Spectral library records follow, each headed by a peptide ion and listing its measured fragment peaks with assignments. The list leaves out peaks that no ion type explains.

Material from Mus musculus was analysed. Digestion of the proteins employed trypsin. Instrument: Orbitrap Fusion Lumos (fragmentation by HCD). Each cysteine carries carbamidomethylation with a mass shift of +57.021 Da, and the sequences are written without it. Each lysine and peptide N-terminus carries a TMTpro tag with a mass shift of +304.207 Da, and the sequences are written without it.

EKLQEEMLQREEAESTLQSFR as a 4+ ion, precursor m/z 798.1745
	mz = 1296.612; RelativeIntensity = 35; ann = y_11
	mz = 1278.601; RelativeIntensity = 14; ann = y_11-H2O
	mz = 1167.563; RelativeIntensity = 51; ann = y_10
	mz = 1162.572; RelativeIntensity = 18; ann = y_19++
	mz = 1106.521; RelativeIntensity = 28; ann = y_18++ 13C
	mz = 1106.022; RelativeIntensity = 17; ann = y_18++
	mz = 1041.990; RelativeIntensity = 20; ann = y_17++
	mz = 1038.523; RelativeIntensity = 68; ann = y_9
	mz = 977.472; RelativeIntensity = 39; ann = y_16++
	mz = 967.486; RelativeIntensity = 37; ann = y_8
	mz = 912.950; RelativeIntensity = 55; ann = y_15++
	mz = 869.483; RelativeIntensity = 23; ann = b_9++
	mz = 847.436; RelativeIntensity = 19; ann = y_14++
	mz = 838.443; RelativeIntensity = 85; ann = y_7
	mz = 805.462; RelativeIntensity = 20; ann = b_8++
	mz = 751.411; RelativeIntensity = 14; ann = y_6
	mz = 748.919; RelativeIntensity = 45; ann = b_7++
	mz = 683.398; RelativeIntensity = 69; ann = b_6++
	mz = 650.362; RelativeIntensity = 25; ann = y_5
	mz = 618.876; RelativeIntensity = 26; ann = b_5++
	mz = 554.357; RelativeIntensity = 23; ann = b_4++
	mz = 537.278; RelativeIntensity = 25; ann = y_4
	mz = 490.326; RelativeIntensity = 25; ann = b_3++
	mz = 434.258; RelativeIntensity = 29; ann = b_1
	mz = 433.784; RelativeIntensity = 21; ann = b_2++
	mz = 409.219; RelativeIntensity = 22; ann = y_3
	mz = 392.193; RelativeIntensity = 18; ann = y_3-NH3
	mz = 322.187; RelativeIntensity = 19; ann = y_2
	mz = 305.214; RelativeIntensity = 22; ann = intact tag
	mz = 305.161; RelativeIntensity = 22; ann = y_2-NH3
	mz = 242.151; RelativeIntensity = 14; ann = LQ internal
	mz = 175.119; RelativeIntensity = 100; ann = y_1
	mz = 158.093; RelativeIntensity = 29; ann = y_1-NH3
	mz = 120.081; RelativeIntensity = 28; ann = imm F
Assignment confidence: very strong, 99%

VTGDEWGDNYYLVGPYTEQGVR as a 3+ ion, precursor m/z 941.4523
	mz = 1441.649; RelativeIntensity = 7; ann = b_10
	mz = 1381.709; RelativeIntensity = 9; ann = y_12
	mz = 1278.593; RelativeIntensity = 19; ann = b_9
	mz = 1261.569; RelativeIntensity = 4; ann = b_9-NH3
	mz = 1218.654; RelativeIntensity = 22; ann = y_11
	mz = 1164.549; RelativeIntensity = 16; ann = b_8
	mz = 1105.568; RelativeIntensity = 44; ann = y_10
	mz = 1049.522; RelativeIntensity = 6; ann = b_7
	mz = 1006.496; RelativeIntensity = 100; ann = y_9
	mz = 992.503; RelativeIntensity = 21; ann = b_6
	mz = 989.472; RelativeIntensity = 8; ann = y_9-NH3
	mz = 988.480; RelativeIntensity = 4; ann = y_9-H2O
	mz = 964.505; RelativeIntensity = 6; ann = a_6
	mz = 949.474; RelativeIntensity = 34; ann = y_8
	mz = 852.421; RelativeIntensity = 8; ann = y_7
	mz = 806.423; RelativeIntensity = 76; ann = b_5
	mz = 778.423; RelativeIntensity = 6; ann = a_5
	mz = 689.361; RelativeIntensity = 12; ann = y_6
	mz = 677.380; RelativeIntensity = 30; ann = b_4
	mz = 588.313; RelativeIntensity = 6; ann = y_5
	mz = 562.353; RelativeIntensity = 5; ann = b_3
	mz = 505.331; RelativeIntensity = 9; ann = b_2
	mz = 473.180; RelativeIntensity = 5; ann = WGDN internal
	mz = 459.267; RelativeIntensity = 9; ann = y_4
	mz = 450.164; RelativeIntensity = 6; ann = GDNY internal
	mz = 442.243; RelativeIntensity = 4; ann = y_4-NH3
	mz = 404.283; RelativeIntensity = 27; ann = b_1
	mz = 359.136; RelativeIntensity = 6; ann = WGD internal
	mz = 305.216; RelativeIntensity = 7; ann = intact tag
	mz = 287.099; RelativeIntensity = 4; ann = GDN internal
	mz = 230.077; RelativeIntensity = 4; ann = DN internal
	mz = 175.119; RelativeIntensity = 15; ann = y_1
	mz = 159.092; RelativeIntensity = 30; ann = imm W
	mz = 155.081; RelativeIntensity = 4; ann = GP internal
	mz = 136.076; RelativeIntensity = 50; ann = imm Y
Assignment confidence: strong, 90%

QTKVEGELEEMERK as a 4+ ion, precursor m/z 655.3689
	mz = 876.492; RelativeIntensity = 14; ann = b_10++
	mz = 826.931; RelativeIntensity = 21; ann = y_11++
	mz = 690.904; RelativeIntensity = 29; ann = b_7++
	mz = 619.841; RelativeIntensity = 21; ann = y_7++
	mz = 597.873; RelativeIntensity = 20; ann = b_5++
	mz = 533.350; RelativeIntensity = 25; ann = b_4++
	mz = 483.815; RelativeIntensity = 14; ann = b_3++
	mz = 451.321; RelativeIntensity = 100; ann = y_1
	mz = 434.257; RelativeIntensity = 29; ann = y_4++
	mz = 433.273; RelativeIntensity = 23; ann = b_1
	mz = 305.215; RelativeIntensity = 44; ann = intact tag
	mz = 304.214; RelativeIntensity = 35; ann = y_2++
Assignment confidence: strong, 90%

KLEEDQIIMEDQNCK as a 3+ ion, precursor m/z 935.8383
	mz = 1582.795; RelativeIntensity = 2; ann = y_10
	mz = 1577.933; RelativeIntensity = 2; ann = b_8
	mz = 1464.859; RelativeIntensity = 5; ann = b_7
	mz = 1351.779; RelativeIntensity = 9; ann = b_6
	mz = 1341.648; RelativeIntensity = 10; ann = y_8
	mz = 1228.565; RelativeIntensity = 20; ann = y_7
	mz = 1223.721; RelativeIntensity = 7; ann = b_5
	mz = 1108.689; RelativeIntensity = 3; ann = b_4
	mz = 1097.521; RelativeIntensity = 10; ann = y_6
	mz = 1079.510; RelativeIntensity = 4; ann = y_6-H2O
	mz = 979.647; RelativeIntensity = 3; ann = b_3
	mz = 977.028; RelativeIntensity = 4; ann = b_11++
	mz = 968.478; RelativeIntensity = 12; ann = y_5
	mz = 951.456; RelativeIntensity = 3; ann = y_5-NH3
	mz = 950.464; RelativeIntensity = 2; ann = y_5-H2O
	mz = 919.515; RelativeIntensity = 3; ann = b_10++
	mz = 854.997; RelativeIntensity = 4; ann = b_9++
	mz = 853.454; RelativeIntensity = 13; ann = y_4
	mz = 850.606; RelativeIntensity = 3; ann = b_2
	mz = 836.427; RelativeIntensity = 12; ann = y_4-NH3
	mz = 789.473; RelativeIntensity = 19; ann = b_8++
	mz = 737.517; RelativeIntensity = 6; ann = b_1
	mz = 732.933; RelativeIntensity = 60; ann = b_7++
	mz = 725.395; RelativeIntensity = 19; ann = y_3
	mz = 708.370; RelativeIntensity = 2; ann = y_3-NH3
	mz = 676.390; RelativeIntensity = 100; ann = b_6++
	mz = 612.361; RelativeIntensity = 57; ann = b_5++
	mz = 611.351; RelativeIntensity = 22; ann = y_2
	mz = 554.846; RelativeIntensity = 7; ann = b_4++
	mz = 490.327; RelativeIntensity = 8; ann = b_3++
	mz = 451.320; RelativeIntensity = 21; ann = y_1
	mz = 369.262; RelativeIntensity = 6; ann = b_1++
	mz = 305.214; RelativeIntensity = 11; ann = intact tag
	mz = 261.090; RelativeIntensity = 2; ann = ME internal
	mz = 245.131; RelativeIntensity = 2; ann = IM internal
	mz = 244.092; RelativeIntensity = 4; ann = DQ internal
Assignment confidence: very strong, 99%

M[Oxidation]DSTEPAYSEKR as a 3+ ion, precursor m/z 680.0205
	mz = 1154.650; RelativeIntensity = 38; ann = y_7
	mz = 884.403; RelativeIntensity = 11; ann = b_5
	mz = 823.497; RelativeIntensity = 7; ann = y_4
	mz = 820.401; RelativeIntensity = 24; ann = b_5-CH4SO
	mz = 806.472; RelativeIntensity = 6; ann = y_4-NH3
	mz = 793.903; RelativeIntensity = 8; ann = y_11++
	mz = 736.891; RelativeIntensity = 20; ann = y_10++ 13C
	mz = 736.393; RelativeIntensity = 20; ann = y_10++
	mz = 691.360; RelativeIntensity = 7; ann = b_4-CH4SO
	mz = 659.020; RelativeIntensity = 100; ann = p-CH4SO+++ 13C
	mz = 658.686; RelativeIntensity = 73; ann = p-CH4SO+++
	mz = 642.853; RelativeIntensity = 8; ann = y_8++ 13C
	mz = 642.350; RelativeIntensity = 7; ann = y_8++
	mz = 607.421; RelativeIntensity = 9; ann = y_2
	mz = 590.312; RelativeIntensity = 6; ann = b_3-CH4SO
	mz = 577.829; RelativeIntensity = 36; ann = y_7++
	mz = 567.279; RelativeIntensity = 7; ann = b_2
	mz = 503.279; RelativeIntensity = 17; ann = b_2-CH4SO
	mz = 304.213; RelativeIntensity = 15; ann = y_2++
	mz = 175.119; RelativeIntensity = 26; ann = y_1
	mz = 136.076; RelativeIntensity = 46; ann = imm Y
Assignment confidence: very strong, 99%

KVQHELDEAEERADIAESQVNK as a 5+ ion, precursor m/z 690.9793
	mz = 929.819; RelativeIntensity = 13; ann = b_19+++
	mz = 894.497; RelativeIntensity = 6; ann = b_10++
	mz = 887.135; RelativeIntensity = 16; ann = b_18+++
	mz = 858.122; RelativeIntensity = 44; ann = b_17+++
	mz = 815.108; RelativeIntensity = 39; ann = b_16+++
	mz = 791.430; RelativeIntensity = 28; ann = b_15+++
	mz = 753.734; RelativeIntensity = 50; ann = b_14+++
	mz = 729.933; RelativeIntensity = 14; ann = b_7++
	mz = 672.419; RelativeIntensity = 5; ann = b_6++
	mz = 664.432; RelativeIntensity = 29; ann = y_3
	mz = 615.877; RelativeIntensity = 13; ann = b_5++
	mz = 565.363; RelativeIntensity = 100; ann = y_2
	mz = 551.356; RelativeIntensity = 14; ann = b_4++
	mz = 548.337; RelativeIntensity = 14; ann = y_2-NH3
	mz = 529.971; RelativeIntensity = 8; ann = b_8+++
	mz = 486.957; RelativeIntensity = 11; ann = b_7+++
	mz = 482.826; RelativeIntensity = 23; ann = b_3++
	mz = 451.320; RelativeIntensity = 61; ann = y_1
	mz = 448.615; RelativeIntensity = 5; ann = b_6+++
	mz = 418.797; RelativeIntensity = 5; ann = b_2++
	mz = 410.920; RelativeIntensity = 16; ann = b_5+++
	mz = 367.905; RelativeIntensity = 6; ann = b_4+++
	mz = 305.215; RelativeIntensity = 17; ann = intact tag
	mz = 216.098; RelativeIntensity = 11; ann = SQ internal
	mz = 110.071; RelativeIntensity = 6; ann = imm H
	mz = 102.055; RelativeIntensity = 10; ann = imm E
	mz = 101.071; RelativeIntensity = 8; ann = imm Q
Assignment confidence: very strong, 99%